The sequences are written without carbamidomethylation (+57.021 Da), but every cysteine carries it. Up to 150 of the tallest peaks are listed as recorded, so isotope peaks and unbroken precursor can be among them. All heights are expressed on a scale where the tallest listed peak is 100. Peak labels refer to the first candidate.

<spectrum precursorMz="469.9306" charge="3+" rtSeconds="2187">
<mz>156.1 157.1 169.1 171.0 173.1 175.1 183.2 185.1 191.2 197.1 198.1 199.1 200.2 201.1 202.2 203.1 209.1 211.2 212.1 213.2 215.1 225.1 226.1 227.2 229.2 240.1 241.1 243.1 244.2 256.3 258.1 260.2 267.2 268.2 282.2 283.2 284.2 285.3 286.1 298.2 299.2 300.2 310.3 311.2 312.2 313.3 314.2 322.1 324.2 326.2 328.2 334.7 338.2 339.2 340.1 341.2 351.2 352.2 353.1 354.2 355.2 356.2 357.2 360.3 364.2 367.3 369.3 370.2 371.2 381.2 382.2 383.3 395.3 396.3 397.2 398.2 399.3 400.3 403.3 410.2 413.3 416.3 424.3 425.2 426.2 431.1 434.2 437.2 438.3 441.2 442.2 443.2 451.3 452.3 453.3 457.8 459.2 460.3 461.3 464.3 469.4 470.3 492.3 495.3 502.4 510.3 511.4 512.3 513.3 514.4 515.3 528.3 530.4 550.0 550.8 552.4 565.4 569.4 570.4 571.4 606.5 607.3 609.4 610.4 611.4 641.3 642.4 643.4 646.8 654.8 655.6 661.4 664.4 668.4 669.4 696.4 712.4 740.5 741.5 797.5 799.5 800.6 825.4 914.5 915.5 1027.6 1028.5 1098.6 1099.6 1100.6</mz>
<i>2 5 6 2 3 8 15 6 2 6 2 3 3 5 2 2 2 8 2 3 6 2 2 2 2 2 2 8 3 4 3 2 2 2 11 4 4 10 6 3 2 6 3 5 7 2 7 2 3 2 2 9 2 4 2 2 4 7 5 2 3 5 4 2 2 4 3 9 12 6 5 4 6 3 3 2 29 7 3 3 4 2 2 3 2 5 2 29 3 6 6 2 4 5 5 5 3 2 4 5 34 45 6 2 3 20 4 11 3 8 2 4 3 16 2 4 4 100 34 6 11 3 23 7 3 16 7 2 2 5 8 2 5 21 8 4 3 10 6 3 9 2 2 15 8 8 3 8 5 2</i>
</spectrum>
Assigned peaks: 175.1 y1 +R; 312.2 y2 +H; 399.3 y3 +S; 512.3 y4 +L; 569.4 y5 +G; 285.3 y5++; 668.4 y6 +V; 334.7 y6++; 799.5 y7 +M; 914.5 y8 +D; 1027.6 y9 +L; 514.4 y9++; 1098.6 y10 +A; 550.0 y10++; 606.5 y11++ +L; 437.2 y12+++ +P; 197.1 b2 +VP; 310.3 b3 +L; 609.4 b6 +ALD; 740.5 b7 +M; 371.2 b7++; 169.1 a2; 282.2 a3; 513.3 y4 13C; 570.4 y5 13C; 610.4 b6 13C; 669.4 y6 13C; 741.5 b7 13C; 800.6 y7 13C; 915.5 y8 13C; 1028.5 y9 13C; 1099.6 y10 13C
Suggested sequence: VPLALDMVGLSHR
Match confidence: almost certain, 99%
Elemental formula: C62H106N18O17S | Monoisotopic mass: 1406.7704 Da | Precursor mass error: -0.3 ppm | Share of listed intensity explained: 45% | Bond coverage: 12 of 12 | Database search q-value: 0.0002

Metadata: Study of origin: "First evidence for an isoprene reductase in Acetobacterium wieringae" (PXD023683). Sample conditions: organism: enrichment culture (Acetobacterium wieringae and Comamonas sp.); material: cells; medium: H2/bicarbonate minimal medium; treatment: isoprene; time: 10 days. The digest was prepared with trypsin. Precursors were fragmented using HCD; instrument: Orbitrap Fusion Lumos. MS2 resolution: low (0.5 m/z tolerance).